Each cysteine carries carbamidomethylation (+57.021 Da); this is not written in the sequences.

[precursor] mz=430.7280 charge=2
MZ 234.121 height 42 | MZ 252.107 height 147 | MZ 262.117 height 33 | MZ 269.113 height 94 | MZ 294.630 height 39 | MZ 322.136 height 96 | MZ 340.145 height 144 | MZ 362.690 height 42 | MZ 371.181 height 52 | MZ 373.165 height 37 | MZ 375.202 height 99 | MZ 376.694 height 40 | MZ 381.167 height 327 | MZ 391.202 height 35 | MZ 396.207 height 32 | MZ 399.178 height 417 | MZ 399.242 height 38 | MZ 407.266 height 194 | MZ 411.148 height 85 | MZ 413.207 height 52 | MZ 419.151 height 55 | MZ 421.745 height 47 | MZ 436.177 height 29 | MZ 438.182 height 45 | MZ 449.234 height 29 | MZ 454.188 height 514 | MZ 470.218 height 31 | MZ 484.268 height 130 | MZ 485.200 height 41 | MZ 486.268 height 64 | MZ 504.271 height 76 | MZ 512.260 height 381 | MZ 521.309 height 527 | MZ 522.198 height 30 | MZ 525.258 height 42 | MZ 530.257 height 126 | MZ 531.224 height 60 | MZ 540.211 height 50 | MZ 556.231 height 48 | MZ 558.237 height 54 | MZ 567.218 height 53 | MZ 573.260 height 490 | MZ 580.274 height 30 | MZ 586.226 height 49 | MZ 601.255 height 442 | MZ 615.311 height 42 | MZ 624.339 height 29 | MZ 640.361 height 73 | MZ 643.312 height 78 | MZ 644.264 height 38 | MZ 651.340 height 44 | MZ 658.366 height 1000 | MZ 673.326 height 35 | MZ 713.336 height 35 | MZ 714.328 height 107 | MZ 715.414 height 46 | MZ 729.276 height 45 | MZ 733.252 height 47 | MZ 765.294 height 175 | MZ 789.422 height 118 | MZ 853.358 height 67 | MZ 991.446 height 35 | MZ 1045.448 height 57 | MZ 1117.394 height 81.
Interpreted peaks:
* 658.366 = y(5)
* 521.309 = y(4)
* 454.188 = b(4)
* 573.260 = a(5)
* 601.255 = b(5)
* 399.178 = int(HNF)
* 512.260 = int(HNFL)
* 407.266 = y(3)
* 340.145 = b(3)
* 375.202 = int(NFL)
* 322.136 = b(3)-H2O
* 262.117 = int(NF)
* 436.177 = b(4)-H2O
Interpretation: AMHNFLK (0.99)
Mods: none | Chemical formula: C39H61N11O9S | Theoretical neutral mass: 859.4374 Da | Matched intensity: 57% | Precursor neutral mass: 859.441 Da | Order not fixed by the main ion series: A1-M2, L6-K7

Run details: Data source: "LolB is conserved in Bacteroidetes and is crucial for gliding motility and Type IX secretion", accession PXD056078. The specimen is from Flavobacterium johnsoniae. Cleavage enzyme: trypsin. The instrument in this experiment was timsTOF Pro.